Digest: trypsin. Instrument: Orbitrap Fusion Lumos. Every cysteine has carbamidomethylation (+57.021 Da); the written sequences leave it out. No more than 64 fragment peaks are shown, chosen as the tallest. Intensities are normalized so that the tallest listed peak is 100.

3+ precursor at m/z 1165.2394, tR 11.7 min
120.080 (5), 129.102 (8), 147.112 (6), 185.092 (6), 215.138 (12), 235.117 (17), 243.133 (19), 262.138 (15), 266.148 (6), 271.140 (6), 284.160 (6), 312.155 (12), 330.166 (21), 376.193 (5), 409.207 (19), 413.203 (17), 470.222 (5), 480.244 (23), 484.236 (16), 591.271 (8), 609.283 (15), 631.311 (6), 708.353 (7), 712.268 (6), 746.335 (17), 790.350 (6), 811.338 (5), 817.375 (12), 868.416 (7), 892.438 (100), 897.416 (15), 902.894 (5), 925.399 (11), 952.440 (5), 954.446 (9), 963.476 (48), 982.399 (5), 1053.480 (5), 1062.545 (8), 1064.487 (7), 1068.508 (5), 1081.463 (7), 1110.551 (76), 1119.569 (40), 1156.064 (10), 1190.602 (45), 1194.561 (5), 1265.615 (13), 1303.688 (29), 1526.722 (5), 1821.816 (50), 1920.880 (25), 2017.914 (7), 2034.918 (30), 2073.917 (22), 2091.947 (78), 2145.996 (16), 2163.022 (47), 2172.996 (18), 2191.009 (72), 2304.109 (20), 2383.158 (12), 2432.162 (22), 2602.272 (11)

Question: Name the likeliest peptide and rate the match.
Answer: LESLSAESHRPPGNCGEVNGVIAGVAPSVEAFDK (confident, 99%)

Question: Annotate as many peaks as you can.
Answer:
  147.112 y1
  262.138 y2
  409.207 y3
  480.244 y4
  609.283 y5
  708.353 y6
  892.438 y8
  963.476 y9
  1062.545 y10
  1119.569 y11
  1190.602 y12
  1303.688 y13
  243.133 b2
  330.166 b3
  954.446 b9
  1110.551 b10
  1821.816 b17
  1920.880 b18
  2034.918 b19
  2091.947 b20
  2191.009 b21
  2304.109 b22
  2432.162 b24
  2602.272 b26
  129.102 y1-H2O
  591.271 y5-H2O
  312.155 b3-H2O
  902.894 b17-NH3++
  952.440 b18-NH3++
  2017.914 b19-NH3
  2073.917 b20-H2O
  2172.996 b21-H2O
  215.138 a2
  2163.022 a21
  185.092 internal PS
  266.148 internal PSV-H2O
  271.140 internal VNG
  284.160 internal PSV
  413.203 internal PSVE
  484.236 internal PSVEA
  631.311 internal PSVEAF
  120.080 immonium F